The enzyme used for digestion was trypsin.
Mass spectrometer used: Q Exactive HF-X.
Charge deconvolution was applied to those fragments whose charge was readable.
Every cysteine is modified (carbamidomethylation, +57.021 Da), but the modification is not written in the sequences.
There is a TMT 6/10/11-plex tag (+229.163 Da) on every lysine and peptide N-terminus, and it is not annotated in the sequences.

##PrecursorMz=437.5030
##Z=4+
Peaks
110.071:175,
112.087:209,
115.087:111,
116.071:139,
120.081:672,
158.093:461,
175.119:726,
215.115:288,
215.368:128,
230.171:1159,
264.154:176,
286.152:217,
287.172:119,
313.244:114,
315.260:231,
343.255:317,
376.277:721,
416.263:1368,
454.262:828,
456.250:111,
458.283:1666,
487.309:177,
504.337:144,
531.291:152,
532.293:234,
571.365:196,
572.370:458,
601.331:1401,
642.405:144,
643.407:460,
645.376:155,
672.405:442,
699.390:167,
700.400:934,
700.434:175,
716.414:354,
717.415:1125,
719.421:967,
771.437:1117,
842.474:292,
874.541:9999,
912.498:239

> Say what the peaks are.
376.277: y1 +K, 504.337: y2 +Q, 454.262: b2 +SH, 601.331: b3 +F, 700.400: b4 +V, 771.437: b5 +A, 842.474: b6 +A, 487.309: y2-NH3, 456.250: b7-H2O++, 672.405: a4, 110.071: imm(H), 120.081: imm(F), 230.171: whole tag

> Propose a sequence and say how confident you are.
SHFVAASLSNQK [near certain, 99%]

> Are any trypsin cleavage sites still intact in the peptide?
No missed sites.

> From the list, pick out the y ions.
y1 and y2.